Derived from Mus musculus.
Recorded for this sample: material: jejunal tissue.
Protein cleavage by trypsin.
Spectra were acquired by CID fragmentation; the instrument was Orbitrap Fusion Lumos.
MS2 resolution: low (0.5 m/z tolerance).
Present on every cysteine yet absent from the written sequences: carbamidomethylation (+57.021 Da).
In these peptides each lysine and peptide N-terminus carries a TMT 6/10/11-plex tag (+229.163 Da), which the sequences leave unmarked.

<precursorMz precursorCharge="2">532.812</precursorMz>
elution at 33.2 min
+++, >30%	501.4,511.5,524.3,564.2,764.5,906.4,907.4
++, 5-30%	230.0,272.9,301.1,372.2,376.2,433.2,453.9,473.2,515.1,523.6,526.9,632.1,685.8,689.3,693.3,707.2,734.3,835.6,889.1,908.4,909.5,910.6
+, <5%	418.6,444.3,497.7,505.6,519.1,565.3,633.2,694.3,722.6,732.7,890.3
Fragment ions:
693.3,y5
764.5,y6 +A
301.1,b1 +A
372.2,b2 +A
734.3,b5 +NFT
272.9,a1
523.6,precursor-H2O++
694.3,y5 iso1
Top hit: AANFTRR
Posterior probability: 98%
Modifications: only the fixed ones
Chemical formula: C43[13C]4H78N15[15N]O12
Calculated mass: 1063.6090 Da
Matched intensity: 19%
Bonds covered: 3 of 6
Species: Mus musculus
Observed mass: 1063.609 Da
Specificity: one end was not made by the enzyme
Residues the ladder does not order: N3-T5